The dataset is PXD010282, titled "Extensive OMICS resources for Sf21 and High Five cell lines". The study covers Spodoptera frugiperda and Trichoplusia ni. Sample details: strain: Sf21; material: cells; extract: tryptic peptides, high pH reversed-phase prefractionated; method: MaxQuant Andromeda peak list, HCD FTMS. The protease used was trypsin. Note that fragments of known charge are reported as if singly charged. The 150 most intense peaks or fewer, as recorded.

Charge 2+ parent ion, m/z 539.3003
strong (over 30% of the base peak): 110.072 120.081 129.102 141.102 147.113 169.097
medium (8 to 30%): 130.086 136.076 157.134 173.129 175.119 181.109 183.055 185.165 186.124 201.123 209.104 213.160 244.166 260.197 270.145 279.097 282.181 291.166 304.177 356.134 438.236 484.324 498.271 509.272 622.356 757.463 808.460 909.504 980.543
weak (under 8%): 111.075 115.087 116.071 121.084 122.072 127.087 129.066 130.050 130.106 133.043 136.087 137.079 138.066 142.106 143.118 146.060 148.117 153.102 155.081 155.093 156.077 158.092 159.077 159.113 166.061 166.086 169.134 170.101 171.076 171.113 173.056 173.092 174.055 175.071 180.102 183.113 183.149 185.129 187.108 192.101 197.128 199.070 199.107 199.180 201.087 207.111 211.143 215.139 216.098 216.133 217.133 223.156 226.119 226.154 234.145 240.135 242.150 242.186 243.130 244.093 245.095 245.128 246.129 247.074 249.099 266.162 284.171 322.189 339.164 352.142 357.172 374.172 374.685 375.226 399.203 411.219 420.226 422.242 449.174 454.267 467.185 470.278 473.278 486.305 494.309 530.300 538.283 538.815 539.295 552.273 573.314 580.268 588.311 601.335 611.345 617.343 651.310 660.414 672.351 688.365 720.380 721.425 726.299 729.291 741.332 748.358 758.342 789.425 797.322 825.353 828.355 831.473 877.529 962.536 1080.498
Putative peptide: PATSVIAFGSK - 0.99
Mods: none
Molecular formula: C49H80N12O15
Calculated monoisotopic mass: 1076.5866 Da
Mass error: -0.5 ppm
Cleavages seen: 10 of 10
Measured neutral mass: 1076.586 Da
What each peak is: y1 = 147.113; y2 = 234.145; y3 = 291.166; y4 = 438.236; y5 = 509.272; y6 = 622.356; y7 = 721.425; y8 = 808.460; y9 = 909.504; y10 = 980.543; b2 = 169.097; b3 = 270.145; y1-H2O = 129.102; y1-NH3 = 130.086; y2-H2O = 216.133; y4-H2O = 420.226; y10-H2O = 962.536; b4-H2O = 339.164; a2 = 141.102; a3 = 242.150; precursor-H2O^2 = 530.300; immonium F = 120.081; immonium F 13C = 121.084; y1-H2O 13C = 130.106; a2 13C = 142.106; y1 13C = 148.117; b2 13C = 170.101